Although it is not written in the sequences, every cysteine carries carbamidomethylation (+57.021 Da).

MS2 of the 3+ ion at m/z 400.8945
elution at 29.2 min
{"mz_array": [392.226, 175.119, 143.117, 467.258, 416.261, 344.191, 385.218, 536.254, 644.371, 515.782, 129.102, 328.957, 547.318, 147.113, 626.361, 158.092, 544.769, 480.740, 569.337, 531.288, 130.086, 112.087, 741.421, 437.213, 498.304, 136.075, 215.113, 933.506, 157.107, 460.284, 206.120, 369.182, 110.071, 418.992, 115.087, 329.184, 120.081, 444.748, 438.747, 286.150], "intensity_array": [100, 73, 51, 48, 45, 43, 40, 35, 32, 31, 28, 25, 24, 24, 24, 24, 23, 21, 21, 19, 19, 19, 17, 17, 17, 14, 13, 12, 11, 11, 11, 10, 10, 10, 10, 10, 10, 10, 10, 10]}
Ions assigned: y1 +R = 175.119, y3 +LQ = 416.261, y9++ = 515.782, y9+++ = 344.191, b4 = 329.184, y1-H2O = 157.107, y1-NH3 = 158.092, y2-NH3 = 286.150, a2 = 143.117, immonium R-NH3 = 112.087
Proposed sequence: LGASQSLQLQR (0.90)
Modified residues: none
Formula: C50H89N17O17
Monoisotopic mass: 1199.6622 Da
Share of listed intensity explained: 32%
Protein's organism: Mus musculus

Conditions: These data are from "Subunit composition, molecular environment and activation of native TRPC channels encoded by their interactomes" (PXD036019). Species in the dataset: Mus musculus and Rattus norvegicus. Sample details: material: brain plasma membrane-enriched fraction; genotype: TRPC1 knockout; treatment: affinity purification with anti-TRPC1 antibodies (1A+1B); extract: solubilised in ComplexioLyte CL-91. Digested with trypsin.